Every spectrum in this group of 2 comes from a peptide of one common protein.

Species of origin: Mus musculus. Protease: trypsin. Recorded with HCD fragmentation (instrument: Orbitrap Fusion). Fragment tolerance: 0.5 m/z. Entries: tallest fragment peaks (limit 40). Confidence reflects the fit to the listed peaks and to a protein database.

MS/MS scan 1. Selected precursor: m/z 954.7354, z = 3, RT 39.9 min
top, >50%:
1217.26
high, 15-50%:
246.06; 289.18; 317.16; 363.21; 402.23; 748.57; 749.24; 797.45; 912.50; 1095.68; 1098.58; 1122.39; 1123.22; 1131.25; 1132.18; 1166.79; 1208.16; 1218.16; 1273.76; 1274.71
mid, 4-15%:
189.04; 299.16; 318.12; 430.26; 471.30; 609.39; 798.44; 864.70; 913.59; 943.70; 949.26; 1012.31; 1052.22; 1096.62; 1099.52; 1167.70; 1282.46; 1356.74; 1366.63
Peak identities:
- 1217.26: y23^2+
- 1166.79: y22^2+
- 317.16: b4
- 1131.25: y21^2+
- 1273.76: y24^2+
- 246.06: b3
- 1095.68: y20^2+
- 1208.16: y23-18^2+
- 1098.58: y10
- 289.18: a4
- 402.23: a5
- 797.45: y7
- 912.50: y8
- 363.21: y3
- 1099.52: y10 M+1
- 299.16: b4-18
- 430.26: b5
- 943.70: y17^2+
- 1356.74: y12
- 189.04: b2
- 609.39: y5
- 1052.22: y19^2+
- 913.59: y8 M+1
- 798.44: y7 M+1
Hits:
#1 MGGAITAASCNHSSSMEEGEDSTFVTSR (near certain, 99%)

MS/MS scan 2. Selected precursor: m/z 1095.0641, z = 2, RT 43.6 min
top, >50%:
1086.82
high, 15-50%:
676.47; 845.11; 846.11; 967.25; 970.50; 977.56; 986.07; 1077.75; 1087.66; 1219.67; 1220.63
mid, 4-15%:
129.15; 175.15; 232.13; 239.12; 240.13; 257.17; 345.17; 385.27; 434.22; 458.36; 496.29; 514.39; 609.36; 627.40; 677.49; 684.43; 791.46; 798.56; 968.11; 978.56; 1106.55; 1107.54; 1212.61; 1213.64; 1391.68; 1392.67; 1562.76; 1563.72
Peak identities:
- 967.25: y18^2+
- 676.47: y6
- 1219.67: y11
- 977.56: y9
- 970.50: b9
- 1220.63: y11 M+1
- 627.40: b5
- 232.13: y2
- 240.13: b2-17
- 677.49: y6 M+1
- 239.12: b2-18
- 496.29: b4-18
- 1106.55: y10
- 385.27: b3
- 175.15: y1
- 345.17: y3
- 798.56: b7
- 978.56: y9 M+1
- 257.17: b2
- 1212.61: b11
- 514.39: b4
- 458.36: y4
- 791.46: y7
- 684.43: b6
- 1391.68: y13
- 609.36: b5-18
- 1213.64: b11 M+1
- 1562.76: y15
- 1563.72: y15 M+1
Hits:
#1 KQKELGNGDIEGEDAFLLGR (near certain, 99%)

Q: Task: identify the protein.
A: Leucine zipper protein 1 (Luzp1, Q8R4U7).

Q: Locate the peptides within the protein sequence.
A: KQKELGNGDIEGEDAFLLGR (350-369), MGGAITAASCNHSSSMEEGEDSTFVTSR (1002-1029).

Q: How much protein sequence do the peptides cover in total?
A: The sequence coverage is 48 of 1068 residues, equal to 4%.